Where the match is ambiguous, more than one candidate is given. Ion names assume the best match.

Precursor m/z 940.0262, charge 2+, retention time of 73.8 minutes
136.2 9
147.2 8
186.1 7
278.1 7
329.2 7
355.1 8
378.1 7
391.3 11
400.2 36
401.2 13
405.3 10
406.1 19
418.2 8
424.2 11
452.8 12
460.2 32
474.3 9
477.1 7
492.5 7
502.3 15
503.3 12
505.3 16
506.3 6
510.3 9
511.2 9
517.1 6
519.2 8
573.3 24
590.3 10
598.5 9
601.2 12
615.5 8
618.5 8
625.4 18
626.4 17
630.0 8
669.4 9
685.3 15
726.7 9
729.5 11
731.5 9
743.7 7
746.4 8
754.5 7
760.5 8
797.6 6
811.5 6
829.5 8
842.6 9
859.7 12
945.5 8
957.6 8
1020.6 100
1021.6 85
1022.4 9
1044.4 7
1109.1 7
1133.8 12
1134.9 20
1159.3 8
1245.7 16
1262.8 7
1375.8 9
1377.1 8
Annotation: [(147.2, "y1"), (400.2, "y4"), (625.4, "y6"), (1020.6, "y10"), (1133.8, "y11"), (505.3, "b5"), (618.5, "b6"), (746.4, "b7"), (859.7, "b8"), (510.3, "y5-18"), (601.2, "b6-17"), (842.6, "b8-17"), (590.3, "a6"), (511.2, "y5-17 or y10^2+"), (136.2, "immonium Y"), (401.2, "y4 iso1"), (506.3, "b5 iso1")]
Candidates, best first:
#1 VGANYLQLPINAPQPGVK: 0.90
Chemical formula: C86H139N23O24
Monoisotopic mass: 1878.0363 Da
Precursor mass error: +0.8 ppm
Backbone bonds with an ion: 7 of 17
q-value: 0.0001
Protein match: Catalase (katA, A0A1S1NVM4)
Residues: 352-369
Taxon: Methylorubrum extorquens
Observed mass: 1878.038 Da

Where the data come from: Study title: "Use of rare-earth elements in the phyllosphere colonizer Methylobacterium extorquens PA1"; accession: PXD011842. The sample analysed here came from Methylorubrum extorquens PA1. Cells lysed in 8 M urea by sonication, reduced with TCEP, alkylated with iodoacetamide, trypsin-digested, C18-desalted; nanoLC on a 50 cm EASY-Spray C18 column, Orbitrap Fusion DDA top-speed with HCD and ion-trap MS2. Recorded for this sample: strain: PA1; material: bacterial cells. Proteins were subjected to digestion with trypsin. Setup: Orbitrap Fusion, HCD. Fragments were measured at unit resolution, so match them within 0.5 m/z.